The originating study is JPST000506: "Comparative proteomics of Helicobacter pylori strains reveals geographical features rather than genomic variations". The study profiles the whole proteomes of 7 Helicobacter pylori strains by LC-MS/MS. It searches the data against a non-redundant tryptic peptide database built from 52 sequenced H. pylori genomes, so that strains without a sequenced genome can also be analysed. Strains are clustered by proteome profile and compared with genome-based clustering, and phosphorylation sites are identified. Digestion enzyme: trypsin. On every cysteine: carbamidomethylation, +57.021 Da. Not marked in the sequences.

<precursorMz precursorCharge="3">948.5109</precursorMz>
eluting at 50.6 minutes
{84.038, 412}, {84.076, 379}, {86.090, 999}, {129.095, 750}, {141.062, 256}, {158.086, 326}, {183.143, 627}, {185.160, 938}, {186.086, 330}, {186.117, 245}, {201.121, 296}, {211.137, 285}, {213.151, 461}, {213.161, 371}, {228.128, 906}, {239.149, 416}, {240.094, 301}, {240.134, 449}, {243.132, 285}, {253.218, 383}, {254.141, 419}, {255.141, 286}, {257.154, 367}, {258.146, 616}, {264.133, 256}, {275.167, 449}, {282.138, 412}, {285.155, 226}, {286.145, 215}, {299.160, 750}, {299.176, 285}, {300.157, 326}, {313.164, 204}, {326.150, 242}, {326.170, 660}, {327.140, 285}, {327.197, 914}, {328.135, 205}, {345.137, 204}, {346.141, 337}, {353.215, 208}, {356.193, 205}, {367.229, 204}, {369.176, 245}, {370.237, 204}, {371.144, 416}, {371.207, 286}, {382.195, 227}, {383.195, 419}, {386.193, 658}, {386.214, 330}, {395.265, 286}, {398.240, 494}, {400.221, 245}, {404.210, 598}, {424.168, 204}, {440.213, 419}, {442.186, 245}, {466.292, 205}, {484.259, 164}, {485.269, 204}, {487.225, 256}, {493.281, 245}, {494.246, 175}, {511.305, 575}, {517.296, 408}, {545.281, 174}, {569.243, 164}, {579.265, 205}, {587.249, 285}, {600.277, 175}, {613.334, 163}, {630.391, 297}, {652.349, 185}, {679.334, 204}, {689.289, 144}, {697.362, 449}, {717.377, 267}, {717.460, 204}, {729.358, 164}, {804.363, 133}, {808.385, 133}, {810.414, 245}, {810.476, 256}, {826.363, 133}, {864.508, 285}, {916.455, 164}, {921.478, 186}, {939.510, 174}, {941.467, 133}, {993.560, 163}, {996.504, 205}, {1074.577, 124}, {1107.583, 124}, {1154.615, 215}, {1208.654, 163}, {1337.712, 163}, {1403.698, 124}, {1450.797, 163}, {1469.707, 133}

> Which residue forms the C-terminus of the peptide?
K (lysine).

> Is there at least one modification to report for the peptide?
No modifications to list.

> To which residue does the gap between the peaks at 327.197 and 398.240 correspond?
The difference is 71.043, which corresponds to alanine (A), residue mass 71.037.

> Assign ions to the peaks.
275.167 -> y2 +QK, 404.210 -> y3 +E, 517.296 -> y4 +I, 630.391 -> y5 +L, 864.508 -> y7 +FS, 993.560 -> y8 +E, 1107.583 -> y9 +N, 1208.654 -> y10 +T, 1337.712 -> y11 +E, 1450.797 -> y12 +I, 213.161 -> b2 +VL, 327.197 -> b3 +N, 398.240 -> b4 +A, 511.305 -> b5 +L, 697.362 -> b7 +GE, 258.146 -> y2-NH3, 386.214 -> y3-H2O, 613.334 -> y5-NH3, 545.281 -> y9-H2O(2+), 717.377 -> y12-NH3(2+), 810.414 -> y14-NH3(2+), 185.160 -> a2, 286.145 -> int. IDG, 299.176 -> int. LNA, 300.157 -> int. LGE, 326.170 -> int. PID, 356.193 -> int. NALG, 383.195 -> int. PIDG

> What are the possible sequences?
#1 VLNALGEPIDGKGEIETNEFSLIEQK: 0.99

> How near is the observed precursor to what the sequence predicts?
theoretical_mz=948.4939; error=+17.9 ppm.

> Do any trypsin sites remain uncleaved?
1, after K12.

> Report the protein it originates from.
ATP synthase subunit alpha (atpA, P55987, Helicobacter pylori), residues 108 to 133.